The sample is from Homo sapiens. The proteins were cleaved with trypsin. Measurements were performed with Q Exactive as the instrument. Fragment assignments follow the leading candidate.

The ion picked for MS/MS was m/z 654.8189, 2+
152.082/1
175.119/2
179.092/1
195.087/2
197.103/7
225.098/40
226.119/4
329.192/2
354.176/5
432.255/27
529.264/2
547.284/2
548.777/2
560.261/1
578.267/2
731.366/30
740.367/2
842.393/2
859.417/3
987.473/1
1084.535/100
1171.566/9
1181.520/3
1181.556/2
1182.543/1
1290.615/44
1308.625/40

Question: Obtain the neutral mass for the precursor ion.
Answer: In daltons, 1307.623, from (m/z − 1.00728) × 2.

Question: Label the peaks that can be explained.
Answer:
175.119,y1
197.103,a2
225.098,b2
226.119,int. PQ
354.176,int. PQQ
432.255,y4
547.284,y5
560.261,b5-H2O
578.267,b5
731.366,y7
842.393,y8-NH3
859.417,y8
1084.535,y10
1171.566,y11
1308.625,precursor

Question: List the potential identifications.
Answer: HSPQQPSN(+0.98)GSLR (prob. 0.99)

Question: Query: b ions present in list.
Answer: b2 and b5.